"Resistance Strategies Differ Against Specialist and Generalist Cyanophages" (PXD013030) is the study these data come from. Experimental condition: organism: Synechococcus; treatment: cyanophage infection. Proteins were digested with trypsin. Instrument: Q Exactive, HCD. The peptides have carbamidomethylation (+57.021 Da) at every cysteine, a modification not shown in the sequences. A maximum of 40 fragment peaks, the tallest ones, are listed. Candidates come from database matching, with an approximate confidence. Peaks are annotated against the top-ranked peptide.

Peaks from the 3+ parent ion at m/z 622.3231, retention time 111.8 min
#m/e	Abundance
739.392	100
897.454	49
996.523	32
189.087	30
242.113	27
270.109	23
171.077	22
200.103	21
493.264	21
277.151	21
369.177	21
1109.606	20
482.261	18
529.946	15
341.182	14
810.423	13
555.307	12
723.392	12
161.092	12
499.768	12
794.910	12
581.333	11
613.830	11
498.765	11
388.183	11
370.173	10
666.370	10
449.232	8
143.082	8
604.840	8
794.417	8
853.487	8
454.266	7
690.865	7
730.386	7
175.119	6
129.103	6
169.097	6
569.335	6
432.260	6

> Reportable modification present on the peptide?
None.

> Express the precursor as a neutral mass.
The calculation (m/z − 1.00728) × 3 returns 1863.947 Da.

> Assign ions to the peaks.
y1 +R (175.119), y4 +GLS (432.260), y6 +PH (666.370), y7 +G (723.392), y8 +S (810.423), y9 +S (897.454), y9 2+ (449.232), y10 +V (996.523), y10 2+ (498.765), y11 +L (1109.606), y11 2+ (555.307), y12 2+ +V (604.840), y14 2+ +GD (690.865), y15 2+ +P (739.392), b2 +ST (189.087), b4 +AQ (388.183), y15-H2O 2+ (730.386), y16-H2O 2+ (794.417), y16-NH3 2+ (794.910), b2-H2O (171.077), b3-H2O (242.113), b4-H2O (370.173), a2 (161.092), int. AQ (200.103), int. PGD (270.109), int. PGDV (369.177), int. PGDVL (482.261), int. PGDVLV (581.333)

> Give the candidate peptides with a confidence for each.
STAQPGDVLVSSGPHGLSR
Conf.: 0.99